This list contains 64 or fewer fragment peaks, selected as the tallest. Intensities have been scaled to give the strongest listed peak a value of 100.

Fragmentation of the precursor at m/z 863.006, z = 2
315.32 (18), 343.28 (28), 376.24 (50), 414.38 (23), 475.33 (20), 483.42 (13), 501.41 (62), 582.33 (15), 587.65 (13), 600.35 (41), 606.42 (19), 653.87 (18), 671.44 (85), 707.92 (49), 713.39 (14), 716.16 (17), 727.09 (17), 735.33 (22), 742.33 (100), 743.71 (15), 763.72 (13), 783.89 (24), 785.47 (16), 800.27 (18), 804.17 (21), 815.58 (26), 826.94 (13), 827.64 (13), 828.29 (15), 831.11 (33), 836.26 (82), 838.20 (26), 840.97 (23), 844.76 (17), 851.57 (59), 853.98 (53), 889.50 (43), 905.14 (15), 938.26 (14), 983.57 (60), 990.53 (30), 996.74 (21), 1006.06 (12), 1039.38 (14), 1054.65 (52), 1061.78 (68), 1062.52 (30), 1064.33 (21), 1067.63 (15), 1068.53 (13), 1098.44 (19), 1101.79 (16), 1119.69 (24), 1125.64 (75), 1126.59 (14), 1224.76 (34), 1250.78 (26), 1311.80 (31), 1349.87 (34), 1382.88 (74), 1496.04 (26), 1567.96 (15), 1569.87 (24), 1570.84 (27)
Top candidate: [+229.1629]-IASVAAFTEMVK[+229.1629]
ID confidence: 0.99
Mods: a TMT 6/10/11-plex tag on the N-terminus and a TMT 6/10/11-plex tag on K12 | Chemical formula: C73[13C]8H135N15[15N]2O21S | Intensity explained: 59% | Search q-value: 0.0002 | Source protein: Large subunit ribosomal protein L38e (PAPYR_7711, A0ABQ8UC90) | Taxon: Paratrimastix pyriformis | Observed mass: 1723.997 Da | Residues whose order the peaks leave open: none
Fragment ions: y1 +K[+229.1629] = 376.24, y2 +V = 475.33, y3 +M = 606.42, y4 +E = 735.33, y5 +T = 836.26, y6 +F = 983.57, y7 +A = 1054.65, y8 +A = 1125.64, y9 +V = 1224.76, y10 +S = 1311.80, y11 +A = 1382.88, b1 +[+229.1629]-I = 343.28, b2 +A = 414.38, b3 +S = 501.41, b4 +V = 600.35, b5 +A = 671.44, b6 +A = 742.33, b7 +F = 889.50, b8 +T = 990.53, b9 +E = 1119.69, b10 +M = 1250.78, b11 +V = 1349.87, b3-H2O = 483.42, b4-H2O = 582.33, b9-H2O = 1101.79, a1 = 315.32, precursor-H2O^2 = 853.98, y8+i = 1126.59

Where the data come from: The sample is from Paratrimastix pyriformis. The sample: material: cells; tmt channels: differential centrifugation subcellular fractions (LOPIT). enzyme=trypsin. Setup: Orbitrap Fusion, CID. Fragments were measured at unit resolution, so match them within 0.5 m/z.